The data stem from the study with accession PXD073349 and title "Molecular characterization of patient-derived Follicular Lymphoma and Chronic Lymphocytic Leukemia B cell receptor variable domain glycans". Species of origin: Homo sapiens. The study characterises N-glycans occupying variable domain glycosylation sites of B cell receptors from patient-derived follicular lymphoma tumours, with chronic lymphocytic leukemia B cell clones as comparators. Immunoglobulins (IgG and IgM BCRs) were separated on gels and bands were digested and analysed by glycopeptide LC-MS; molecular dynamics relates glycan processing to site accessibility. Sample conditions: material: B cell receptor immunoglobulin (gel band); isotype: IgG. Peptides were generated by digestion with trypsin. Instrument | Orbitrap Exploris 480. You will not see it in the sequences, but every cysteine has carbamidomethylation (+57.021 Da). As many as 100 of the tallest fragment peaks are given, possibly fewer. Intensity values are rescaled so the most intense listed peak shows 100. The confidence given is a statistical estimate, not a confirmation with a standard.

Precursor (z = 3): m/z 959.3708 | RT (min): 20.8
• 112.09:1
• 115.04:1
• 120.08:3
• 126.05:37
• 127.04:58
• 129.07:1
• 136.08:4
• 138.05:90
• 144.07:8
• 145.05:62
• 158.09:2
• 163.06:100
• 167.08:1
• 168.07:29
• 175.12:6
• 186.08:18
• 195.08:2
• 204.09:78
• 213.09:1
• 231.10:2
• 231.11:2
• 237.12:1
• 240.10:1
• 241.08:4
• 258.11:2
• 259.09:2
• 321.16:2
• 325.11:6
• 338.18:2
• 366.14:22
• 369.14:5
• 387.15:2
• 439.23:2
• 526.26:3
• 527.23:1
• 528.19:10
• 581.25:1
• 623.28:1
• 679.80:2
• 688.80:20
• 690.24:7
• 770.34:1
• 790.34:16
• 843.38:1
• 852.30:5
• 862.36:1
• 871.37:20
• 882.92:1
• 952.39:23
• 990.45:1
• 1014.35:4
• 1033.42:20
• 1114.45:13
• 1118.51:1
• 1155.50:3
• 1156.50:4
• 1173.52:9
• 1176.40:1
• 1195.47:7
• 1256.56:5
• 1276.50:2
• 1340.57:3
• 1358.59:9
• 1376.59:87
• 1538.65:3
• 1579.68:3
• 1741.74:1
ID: EEQFN(+1702.58)STYR
Probability: 90%
Calculated monoisotopic mass: 2875.0912 Da
Precursor mass error: -0.2 ppm
Bond coverage: 6 of 8
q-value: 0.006
Protein match: Immunoglobulin heavy constant gamma 4 (IGHG4, P01861)
Labelled peaks:
138.05 → oxonium HexNAc fragment
1376.59 → Y1
204.09 → oxonium HexNAc
168.07 → oxonium HexNAc-2H2O
952.39 → Y4^2
366.14 → oxonium HexHexNAc
688.80 → Y1^2
871.37 → Y3^2
1033.42 → Y5^2
186.08 → oxonium HexNAc-H2O
790.34 → Y2^2
528.19 → oxonium Hex2HexNAc
1173.52 → Y0
144.07 → oxonium HexNAc fragment
175.12 → y1
369.14 → b3-H2O
241.08 → b2-H2O
136.08 → imm Y
120.08 → imm F
526.26 → y4
1579.68 → Y2
387.15 → b3
338.18 → y2
231.10 → a2
258.11 → int EQ
321.16 → y2-NH3
158.09 → y1-NH3
259.09 → b2
439.23 → y3
1741.74 → Y3
527.23 → Y2^3
770.34 → y6-NH3
240.10 → int EQ-H2O
581.25 → Y3^3
623.28 → y5-NH3
112.09 → imm R-NH3